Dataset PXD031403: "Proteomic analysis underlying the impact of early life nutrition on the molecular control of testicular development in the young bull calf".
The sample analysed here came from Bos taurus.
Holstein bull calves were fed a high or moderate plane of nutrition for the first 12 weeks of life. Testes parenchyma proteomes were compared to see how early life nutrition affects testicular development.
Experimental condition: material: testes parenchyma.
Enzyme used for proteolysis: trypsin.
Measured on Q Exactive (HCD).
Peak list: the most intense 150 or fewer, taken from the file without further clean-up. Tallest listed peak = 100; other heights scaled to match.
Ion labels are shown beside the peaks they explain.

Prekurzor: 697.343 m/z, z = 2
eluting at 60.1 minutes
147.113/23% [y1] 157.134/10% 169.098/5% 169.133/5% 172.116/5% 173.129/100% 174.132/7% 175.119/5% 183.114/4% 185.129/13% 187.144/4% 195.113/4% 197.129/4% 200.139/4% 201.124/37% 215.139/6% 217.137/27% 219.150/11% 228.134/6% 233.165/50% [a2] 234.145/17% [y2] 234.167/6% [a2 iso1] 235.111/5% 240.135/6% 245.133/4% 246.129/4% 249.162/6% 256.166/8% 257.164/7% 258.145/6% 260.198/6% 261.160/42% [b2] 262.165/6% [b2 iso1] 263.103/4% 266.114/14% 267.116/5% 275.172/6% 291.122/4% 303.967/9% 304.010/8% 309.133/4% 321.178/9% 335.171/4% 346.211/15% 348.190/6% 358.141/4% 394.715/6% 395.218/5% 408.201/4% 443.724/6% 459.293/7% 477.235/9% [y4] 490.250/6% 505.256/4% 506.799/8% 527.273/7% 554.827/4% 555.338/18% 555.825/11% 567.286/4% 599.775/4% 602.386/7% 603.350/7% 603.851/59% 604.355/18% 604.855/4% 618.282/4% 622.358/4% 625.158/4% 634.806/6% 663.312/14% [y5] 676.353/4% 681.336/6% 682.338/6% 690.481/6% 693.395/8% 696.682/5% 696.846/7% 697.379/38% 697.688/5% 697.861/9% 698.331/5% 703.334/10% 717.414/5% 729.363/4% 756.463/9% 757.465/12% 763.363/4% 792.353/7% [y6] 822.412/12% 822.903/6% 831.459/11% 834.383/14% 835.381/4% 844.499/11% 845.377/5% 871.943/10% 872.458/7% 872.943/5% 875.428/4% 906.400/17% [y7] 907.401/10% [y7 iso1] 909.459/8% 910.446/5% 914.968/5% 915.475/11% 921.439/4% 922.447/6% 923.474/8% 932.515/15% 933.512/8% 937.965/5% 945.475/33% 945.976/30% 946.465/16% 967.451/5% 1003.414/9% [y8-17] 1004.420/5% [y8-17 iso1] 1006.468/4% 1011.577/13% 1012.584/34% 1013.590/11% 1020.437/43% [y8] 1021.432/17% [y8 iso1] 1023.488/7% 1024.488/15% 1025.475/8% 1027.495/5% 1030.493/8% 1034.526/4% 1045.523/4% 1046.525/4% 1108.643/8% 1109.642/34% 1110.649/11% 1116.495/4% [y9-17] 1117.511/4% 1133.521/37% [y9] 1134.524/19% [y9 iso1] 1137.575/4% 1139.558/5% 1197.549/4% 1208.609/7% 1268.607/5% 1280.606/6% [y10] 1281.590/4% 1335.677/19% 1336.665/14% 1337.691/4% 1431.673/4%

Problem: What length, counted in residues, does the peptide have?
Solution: Peptide length = 11 residues.

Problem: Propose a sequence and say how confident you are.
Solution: IFINNEWNESK (confidence 99%)
Further peaks fit a co-eluting peptide: TVFVGNHPVSETEAYIAQK, charge 3, m/z 697.36; its peaks: 201.124 b2 | 275.172 y2 | 346.211 y3 | 348.190 b3 | 459.293 y4 | 622.358 y5 | 693.395 y6 | 1139.558 y10 | 1335.677 y12